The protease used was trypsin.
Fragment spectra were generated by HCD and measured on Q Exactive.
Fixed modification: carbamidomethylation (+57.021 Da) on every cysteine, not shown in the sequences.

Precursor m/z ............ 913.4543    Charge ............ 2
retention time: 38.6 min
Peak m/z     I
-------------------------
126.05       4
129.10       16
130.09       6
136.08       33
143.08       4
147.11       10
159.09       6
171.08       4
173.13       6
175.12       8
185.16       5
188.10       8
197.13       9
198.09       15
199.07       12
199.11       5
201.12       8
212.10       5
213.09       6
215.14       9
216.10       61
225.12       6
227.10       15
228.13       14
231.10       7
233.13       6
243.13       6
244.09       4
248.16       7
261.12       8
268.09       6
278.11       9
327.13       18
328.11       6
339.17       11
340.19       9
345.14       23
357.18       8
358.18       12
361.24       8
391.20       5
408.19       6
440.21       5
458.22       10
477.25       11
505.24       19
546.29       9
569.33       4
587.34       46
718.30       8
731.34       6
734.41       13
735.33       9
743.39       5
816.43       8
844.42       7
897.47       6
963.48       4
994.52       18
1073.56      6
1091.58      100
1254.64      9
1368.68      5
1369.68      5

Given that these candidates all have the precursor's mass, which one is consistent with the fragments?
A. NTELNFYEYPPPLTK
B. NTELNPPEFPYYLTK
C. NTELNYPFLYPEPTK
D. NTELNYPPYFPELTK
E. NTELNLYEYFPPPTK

Option D. Ion types: b and y; matched: 8 for A, 8 for B, 11 for C, 15 for D and 7 for E.

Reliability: secure
Peak annotations:
y1 +K	147.11
y2 +T	248.16
y3 +L	361.24
y5 +PE	587.34
y6 +F	734.41
y7 +Y	897.47
y8 +P	994.52
y9 +P	1091.58
y9++	546.29
y10 +Y	1254.64
y11 +N	1368.68
b2 +NT	216.10
b3 +E	345.14
b4 +L	458.22
b6 +NY	735.33
y1-H2O	129.10
y1-NH3	130.09
y5-H2O	569.33
y9-H2O	1073.56
b2-H2O	198.09
b2-NH3	199.07
b3-H2O	327.13
b3-NH3	328.11
b4-H2O	440.21
b6-NH3	718.30
a2	188.10
internal LT-H2O	197.13
internal PE-CO	199.11
internal TE-H2O	213.09
internal LT	215.14
internal EL-H2O	225.12
internal PE	227.10
internal LN	228.13
internal TE	231.10
internal YP-CO	233.13
internal EL	243.13
internal YP	261.12
internal NY	278.11
internal ELN-H2O	339.17
internal PEL	340.19
internal ELN	357.18
internal YPP	358.18
internal LNY	391.20
internal PYF	408.19
internal PPYF	505.24
internal PPYFPE	731.34
immonium Y	136.08
y11 iso1	1369.68